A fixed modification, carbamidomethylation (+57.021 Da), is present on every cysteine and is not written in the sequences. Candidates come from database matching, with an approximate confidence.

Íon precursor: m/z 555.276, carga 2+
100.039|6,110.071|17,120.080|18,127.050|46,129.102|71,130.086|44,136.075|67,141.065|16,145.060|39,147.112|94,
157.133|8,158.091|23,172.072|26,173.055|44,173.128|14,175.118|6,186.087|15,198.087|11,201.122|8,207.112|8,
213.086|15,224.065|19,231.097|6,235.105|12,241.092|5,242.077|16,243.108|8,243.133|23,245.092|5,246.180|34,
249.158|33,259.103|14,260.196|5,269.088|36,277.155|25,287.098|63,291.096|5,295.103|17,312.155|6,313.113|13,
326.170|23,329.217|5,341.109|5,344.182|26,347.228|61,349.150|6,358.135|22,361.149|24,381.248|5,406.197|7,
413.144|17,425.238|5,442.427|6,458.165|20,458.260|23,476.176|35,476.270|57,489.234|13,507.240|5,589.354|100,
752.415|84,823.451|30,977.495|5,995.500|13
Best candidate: N[Deamidated]GNAYIETVK (0.65); else NGN[Deamidated]AYIETVK (0.35)
The fragments leave the site open.
Fragment annotation, taking the likeliest candidate: 147.112: y(1)+ | 246.180: y(2)+ | 347.228: y(3)+ | 476.270: y(4)+ | 589.354: y(5)+ | 752.415: y(6)+ | 823.451: y(7)+ | 173.055: b(2)+ | 287.098: b(3)+ | 358.135: b(4)+ | 129.102: y(1)-H2O+ | 130.086: y(1)-NH3+ | 329.217: y(3)-H2O+ | 458.260: y(4)-H2O+ | 977.495: y(9)-NH3+ | 269.088: b(3)-H2O+ | 341.109: b(4)-NH3+ | 145.060: a(2)+ | 259.103: a(3)+ | 158.091: NA-CO internal | 172.072: GN internal | 173.128: TV-CO internal | 186.087: NA internal | 201.122: TV internal | 207.112: AY-CO internal | 213.086: ET-H2O internal | 231.097: ET internal | 235.105: AY internal | 243.108: GNA internal | 243.133: IE internal | 249.158: YI-CO internal | 277.155: YI internal | 326.170: IET-H2O internal | 344.182: IET internal | 349.150: NAY internal | 406.197: YIE internal | 507.240: YIET internal | 136.075: immonium Y

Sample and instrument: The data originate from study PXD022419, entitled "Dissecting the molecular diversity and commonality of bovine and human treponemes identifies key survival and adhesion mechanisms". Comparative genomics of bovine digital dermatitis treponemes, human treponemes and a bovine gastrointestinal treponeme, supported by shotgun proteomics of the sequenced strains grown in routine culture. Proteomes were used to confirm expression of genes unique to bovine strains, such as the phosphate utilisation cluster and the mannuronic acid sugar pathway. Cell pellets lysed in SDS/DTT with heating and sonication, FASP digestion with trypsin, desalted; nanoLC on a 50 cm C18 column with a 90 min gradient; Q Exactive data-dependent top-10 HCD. Sample conditions: material: cell pellet. Proteins were subjected to digestion with trypsin. Instrument used: Q Exactive.